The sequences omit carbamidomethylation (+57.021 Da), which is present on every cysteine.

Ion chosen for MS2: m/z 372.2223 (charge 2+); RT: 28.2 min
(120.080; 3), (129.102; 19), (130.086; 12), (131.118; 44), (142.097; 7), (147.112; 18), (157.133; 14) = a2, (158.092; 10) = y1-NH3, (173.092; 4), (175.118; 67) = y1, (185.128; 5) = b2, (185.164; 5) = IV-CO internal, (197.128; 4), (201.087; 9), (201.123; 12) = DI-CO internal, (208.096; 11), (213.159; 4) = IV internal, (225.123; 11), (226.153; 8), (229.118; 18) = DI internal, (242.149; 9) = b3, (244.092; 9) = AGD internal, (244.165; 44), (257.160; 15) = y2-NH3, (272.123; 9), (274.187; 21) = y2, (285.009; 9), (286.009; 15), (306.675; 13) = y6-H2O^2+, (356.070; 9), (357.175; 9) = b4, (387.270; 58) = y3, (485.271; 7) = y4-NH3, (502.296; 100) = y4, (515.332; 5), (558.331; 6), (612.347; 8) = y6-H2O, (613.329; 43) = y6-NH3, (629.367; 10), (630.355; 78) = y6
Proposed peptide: LAGDIVR [very strong]
Modified residues: none
Formula: C32H58N10O10
Calculated mass: 742.4337 Da
Matched intensity: 66%
Bonds covered: 6 of 6
Protein match: Calpain-15 (Capn15, Q9JLG8)
Position in protein: 334-340
Observed mass: 742.430 Da

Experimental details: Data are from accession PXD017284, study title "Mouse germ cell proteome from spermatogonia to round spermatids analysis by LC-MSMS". In terms of species, the sample is from Mus musculus. Recorded for this sample: material: male germ cells; fraction: fraction 2. The proteins were cleaved with trypsin. For these measurements the instrument was Q Exactive HF and fragmentation was done by HCD.